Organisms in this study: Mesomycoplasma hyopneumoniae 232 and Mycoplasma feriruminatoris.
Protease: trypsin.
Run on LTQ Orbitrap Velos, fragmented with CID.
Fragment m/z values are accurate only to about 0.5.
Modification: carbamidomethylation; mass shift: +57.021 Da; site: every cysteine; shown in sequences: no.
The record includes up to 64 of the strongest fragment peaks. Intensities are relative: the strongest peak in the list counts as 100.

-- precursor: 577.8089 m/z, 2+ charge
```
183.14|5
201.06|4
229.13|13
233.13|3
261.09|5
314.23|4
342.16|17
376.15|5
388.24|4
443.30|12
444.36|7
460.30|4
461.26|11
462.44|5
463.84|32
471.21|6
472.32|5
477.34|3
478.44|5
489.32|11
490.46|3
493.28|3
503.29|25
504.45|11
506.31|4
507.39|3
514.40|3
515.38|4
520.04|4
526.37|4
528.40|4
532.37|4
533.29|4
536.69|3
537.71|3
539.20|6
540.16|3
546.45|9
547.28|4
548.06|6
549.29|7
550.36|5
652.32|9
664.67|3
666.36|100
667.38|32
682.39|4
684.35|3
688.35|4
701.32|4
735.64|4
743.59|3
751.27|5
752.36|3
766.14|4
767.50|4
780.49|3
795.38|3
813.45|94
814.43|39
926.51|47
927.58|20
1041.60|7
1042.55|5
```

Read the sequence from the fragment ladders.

Precursor at m/z 577.8089 and 2+, hence neutral mass 1153.603 Da.

Starting from water plus a proton (19.018), the y series reads from the C-terminus:
y 388.24: +369.22 = unidentified residues
y 503.29: +115.05 = D
y 666.36: +163.07 = Y
y 813.45: +147.09 = F
y 926.51: +113.06 = L/I
y 1041.60: +115.09 = D
Delta mass, final y ion to intact peptide (MH+): 113.01 = L/I

For the b series, read from the N-terminus and start from a proton (1.007):
b2 229.13: +228.12 = possibly D + L/I, or E + V, or M + P, or N + N (order not shown)
b3 342.16: +113.03 = L/I
b4 489.32: +147.16 = F
b5 652.32: +163.00 = Y
b6 767.50: +115.18 = D
How far from the last b ion to MH+ minus water? 369.10 = unidentified residues

What the steps support is LDLFYD[369.22 Da]; they leave the rest open. L is written for L/I.

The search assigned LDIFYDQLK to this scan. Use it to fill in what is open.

QLK weighs 369.238, for the gap of 369.22.
Whole peptide: calculated 1153.602 Da, measured 1153.603.

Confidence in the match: near certain
Peak annotations: a2 at 201.06; b2 at 229.13; a3 at 314.23; b3 at 342.16; y3 at 388.24; a4 at 461.26; y7²⁺ at 463.84; b4-H2O at 471.21; b4 at 489.32; b4 M+1 at 490.46; y4 at 503.29; y4 M+1 at 504.45; b5 at 652.32; y5 at 666.36; y5 M+1 at 667.38; b6 at 767.50; y6-H2O at 795.38; y6 at 813.45; y6 M+1 at 814.43; y7 at 926.51; y7 M+1 at 927.58; y8 at 1041.60; y8 M+1 at 1042.55